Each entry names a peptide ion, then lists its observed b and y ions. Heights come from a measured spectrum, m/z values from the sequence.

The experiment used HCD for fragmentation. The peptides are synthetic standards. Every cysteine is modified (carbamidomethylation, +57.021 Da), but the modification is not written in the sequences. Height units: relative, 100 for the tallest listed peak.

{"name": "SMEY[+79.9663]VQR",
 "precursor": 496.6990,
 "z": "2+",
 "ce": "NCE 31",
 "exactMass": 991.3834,
 "data": [[175.119, 22, "y1"], [219.080, 16, "b2"], [303.178, 13, "y2"], [348.122, 2, "b3"], [402.246, 13, "y3"], [453.183, 9, "y6 2+"], [591.152, 3, "b4"], [645.276, 44, "y4"], [774.318, 100, "y5"], [905.359, 5, "y6"]]}

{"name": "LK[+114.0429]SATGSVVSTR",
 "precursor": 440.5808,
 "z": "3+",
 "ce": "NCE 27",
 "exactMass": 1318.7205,
 "data": [[175.119, 6, "y1"], [231.637, 7, "y4 2+"], [276.167, 5, "y2"], [281.171, 2, "y5 2+"], [308.177, 1, "b5 2+"], [356.229, 3, "b2"], [363.199, 61, "y3"], [380.203, 3, "b7 2+"], [443.261, 1, "b3"], [462.267, 100, "y4"], [514.298, 4, "b4"], [561.336, 15, "y5"], [603.826, 1, "y11 2+"], [615.346, 4, "b5"], [648.367, 4, "y6"], [672.367, 9, "b6"], [705.389, 5, "y7"], [759.400, 23, "b7"], [858.468, 9, "b8"]]}

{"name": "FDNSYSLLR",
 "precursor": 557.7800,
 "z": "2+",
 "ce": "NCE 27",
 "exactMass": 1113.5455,
 "data": [[175.119, 14, "y1"], [263.103, 55, "b2"], [288.203, 12, "y2"], [377.146, 12, "b3"], [401.287, 12, "y3"], [426.732, 3, "y7 2+"], [464.178, 9, "b4"], [488.319, 62, "y4"], [627.241, 2, "b5"], [651.382, 60, "y5"], [738.414, 52, "y6"], [852.457, 100, "y7"], [967.484, 51, "y8"]]}

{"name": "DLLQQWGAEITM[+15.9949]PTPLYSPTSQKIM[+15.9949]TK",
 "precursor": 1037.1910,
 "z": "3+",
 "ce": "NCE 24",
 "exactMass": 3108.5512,
 "data": [[229.118, 100, "b2"], [342.202, 50, "b3"], [598.320, 50, "b5"], [755.403, 50, "y13 2+"], [784.399, 50, "b6"], [854.453, 50, "y15 2+"], [1163.587, 100, "y21 2+"], [1256.627, 100, "y22 2+"]]}

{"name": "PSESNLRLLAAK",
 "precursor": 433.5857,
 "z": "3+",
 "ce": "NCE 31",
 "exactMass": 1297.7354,
 "data": [[147.113, 31, "y1"], [185.092, 9, "b2"], [218.150, 19, "y2"], [289.187, 11, "y3"], [314.135, 2, "b3"], [392.701, 9, "b7 2+"], [402.271, 3, "y4"], [449.243, 13, "b8 2+"], [493.311, 18, "y9 2+"], [505.785, 9, "b9 2+"], [515.355, 3, "y5"], [541.304, 8, "b10 2+"], [557.833, 21, "y10 2+"], [576.822, 1, "b11 2+"], [601.349, 100, "y11 2+"], [671.456, 2, "y6"], [784.540, 2, "y7"], [1010.563, 1, "b9"], [1081.600, 2, "b10"]]}

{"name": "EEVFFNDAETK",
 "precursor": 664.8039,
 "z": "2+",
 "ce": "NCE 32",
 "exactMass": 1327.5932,
 "data": [[147.113, 11, "y1"], [248.160, 3, "y2"], [259.092, 100, "b2"], [358.161, 19, "b3"], [377.203, 3, "y3"], [448.240, 4, "y4"], [563.267, 5, "y5"], [677.310, 16, "y6"], [824.378, 26, "y7"], [971.447, 21, "y8"], [1070.515, 7, "y9"]]}

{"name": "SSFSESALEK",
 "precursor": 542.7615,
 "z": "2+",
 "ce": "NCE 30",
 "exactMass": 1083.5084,
 "data": [[147.113, 11, "y1"], [175.071, 25, "b2"], [276.155, 9, "y2"], [322.140, 3, "b3"], [389.239, 9, "y3"], [409.172, 2, "b4"], [455.729, 12, "y8 2+"], [460.277, 6, "y4"], [547.309, 23, "y5"], [676.351, 31, "y6"], [763.383, 100, "y7"], [910.452, 52, "y8"], [997.484, 5, "y9"]]}

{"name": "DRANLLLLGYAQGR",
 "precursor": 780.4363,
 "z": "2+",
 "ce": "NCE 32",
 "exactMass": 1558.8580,
 "data": [[175.119, 14, "y1"], [651.321, 14, "y6"], [722.923, 100, "y13 2+"], [764.405, 14, "y7"], [796.468, 7, "b7"], [877.489, 14, "y8"], [909.552, 7, "b8"], [966.573, 7, "b9"], [990.573, 14, "y9"], [1288.737, 14, "y12"]]}

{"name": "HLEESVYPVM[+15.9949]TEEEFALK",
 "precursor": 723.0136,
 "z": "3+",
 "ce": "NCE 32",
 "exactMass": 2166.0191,
 "data": [[147.113, 28, "y1"], [251.150, 30, "b2"], [260.197, 9, "y2"], [380.193, 7, "b3"], [478.302, 10, "y4"], [509.235, 9, "b4"], [596.267, 18, "b5"], [655.321, 47, "y11 2+"], [695.336, 73, "b6"], [736.388, 23, "y6"], [858.399, 100, "b7"], [865.430, 11, "y7"], [966.478, 36, "y8"], [1054.520, 10, "b9"], [1113.513, 40, "y9"], [1309.634, 8, "y11"]]}

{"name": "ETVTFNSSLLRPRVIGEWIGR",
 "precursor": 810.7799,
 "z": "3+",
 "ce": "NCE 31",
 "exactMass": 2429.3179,
 "data": [[175.119, 80, "y1"], [231.098, 73, "b2"], [232.140, 9, "y2"], [266.156, 11, "y4 2+"], [330.166, 16, "b3"], [345.224, 7, "y3"], [431.214, 20, "b4"], [531.304, 44, "y4"], [578.282, 7, "b5"], [591.841, 56, "y10 2+"], [660.346, 9, "y5"], [669.891, 9, "y11 2+"], [717.368, 11, "y6"], [726.433, 9, "y12 2+"], [751.410, 27, "b13 2+"], [782.975, 13, "y13 2+"], [826.491, 18, "y14 2+"], [830.452, 16, "y7"], [870.007, 40, "y15 2+"], [885.997, 7, "b16 2+"], [927.029, 56, "y16 2+"], [929.520, 24, "y8"], [950.518, 49, "b17 2+"], [1000.563, 71, "y17 2+"], [1051.087, 100, "y18 2+"], [1100.100, 11, "b19 2+"], [1100.621, 40, "y19 2+"], [1128.610, 36, "b20 2+"], [1248.658, 11, "b11"]]}

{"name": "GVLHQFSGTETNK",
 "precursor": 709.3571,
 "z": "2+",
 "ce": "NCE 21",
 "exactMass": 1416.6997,
 "data": [[147.113, 8, "y1"], [261.156, 12, "y2"], [270.181, 7, "b3"], [362.203, 16, "y3"], [407.240, 40, "b4"], [535.299, 31, "b5"], [574.770, 100, "y10 2+"], [631.312, 69, "y11 2+"], [649.315, 16, "y6"], [682.367, 22, "b6"], [736.347, 27, "y7"], [769.399, 9, "b7"], [883.416, 51, "y8"], [927.468, 8, "b9"], [1011.474, 50, "y9"], [1056.511, 15, "b10"], [1148.533, 28, "y10"]]}